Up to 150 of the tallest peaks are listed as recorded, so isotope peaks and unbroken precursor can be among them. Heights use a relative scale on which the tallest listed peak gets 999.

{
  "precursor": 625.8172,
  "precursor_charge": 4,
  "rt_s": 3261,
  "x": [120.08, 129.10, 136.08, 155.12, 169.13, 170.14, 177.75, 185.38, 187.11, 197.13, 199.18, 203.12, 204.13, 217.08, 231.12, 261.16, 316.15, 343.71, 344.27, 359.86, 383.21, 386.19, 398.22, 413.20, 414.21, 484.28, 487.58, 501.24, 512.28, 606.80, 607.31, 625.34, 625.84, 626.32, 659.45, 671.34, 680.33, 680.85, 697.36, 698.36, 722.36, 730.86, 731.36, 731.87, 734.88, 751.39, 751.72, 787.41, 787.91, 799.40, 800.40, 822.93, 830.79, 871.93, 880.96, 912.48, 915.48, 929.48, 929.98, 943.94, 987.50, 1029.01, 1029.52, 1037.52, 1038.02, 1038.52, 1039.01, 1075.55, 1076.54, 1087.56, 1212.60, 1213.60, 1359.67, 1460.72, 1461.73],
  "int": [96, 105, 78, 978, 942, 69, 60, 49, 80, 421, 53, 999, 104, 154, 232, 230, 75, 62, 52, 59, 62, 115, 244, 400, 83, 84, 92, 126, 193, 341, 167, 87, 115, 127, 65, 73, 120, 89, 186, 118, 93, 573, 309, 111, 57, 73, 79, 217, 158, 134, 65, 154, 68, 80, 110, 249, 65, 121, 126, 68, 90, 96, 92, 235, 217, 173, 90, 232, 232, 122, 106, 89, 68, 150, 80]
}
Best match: VMPVTDVNAITFHYLQC(+57.02)IHNK
Match confidence: high
Modified residues: carbamidomethylation on C17
Mass error: -0.2 ppm
Matched intensity: 75%
Bond coverage: 14 of 20
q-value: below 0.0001
Source protein: Replication protein A 32 kDa subunit-like (LOC113498958, A0A7E5W334)
Position in protein: 137-157
Measured neutral mass: 2499.240 Da
Order not fixed by the main ion series: V1-M2, P3-V4, T5-D6, V7-N8, C17-I18, N20-K21
Fragment ions:
120.08	imm(F)
129.10	y1-H2O
136.08	imm(Y)
169.13	int(PV-CO)
170.14	int(PV-CO) iso1
197.13	int(PV)
203.12	a2
204.13	a2 iso1
217.08	int(TD)
231.12	b2
261.16	y2
316.15	int(VTD)
386.19	int(TFH)
398.22	y3
413.20	int(PVTD)
414.21	int(PVTD) iso1
487.58	y11 3+
512.28	int(PVTDV)
606.80	y9 2+
607.31	y9 2+ iso1
626.32	int(PVTDVN)
671.34	y5
680.33	y10 2+
722.36	y11-NH3 2+
730.86	y11 2+
731.36	y11 2+ iso1
731.87	y11 2+ iso2
787.41	y12 2+
787.91	y12 2+ iso1
799.40	y6
800.40	y6 iso1
822.93	y13 2+
912.48	y7
915.48	b16 2+
929.48	y15 2+
929.98	y15 2+ iso1
1029.01	y17-NH3 2+
1029.52	y17-NH3 2+ iso1
1037.52	y17 2+
1038.02	y17 2+ iso1
1038.52	y17 2+ iso2
1075.55	y8
1076.54	y8 iso1
1212.60	y9
1213.60	y9 iso1
1359.67	y10
1460.72	y11
1461.73	y11 iso1

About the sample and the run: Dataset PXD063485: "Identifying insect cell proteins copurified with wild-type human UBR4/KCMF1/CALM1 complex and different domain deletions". The sample under study is from Trichoplusia ni. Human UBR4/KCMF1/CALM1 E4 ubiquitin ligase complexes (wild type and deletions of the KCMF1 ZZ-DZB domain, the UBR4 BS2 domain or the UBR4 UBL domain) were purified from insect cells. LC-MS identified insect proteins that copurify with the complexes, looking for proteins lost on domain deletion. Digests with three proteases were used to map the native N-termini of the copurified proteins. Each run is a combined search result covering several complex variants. Conditions of this sample: strain: High Five cells; material: purified recombinant human UBR4/KCMF1/CALM1 complex with copurified insect proteins; extract: HisTrap affinity and size-exclusion purification. Protein cleavage by trypsin. How were the spectra acquired? On Orbitrap Exploris 480, using HCD.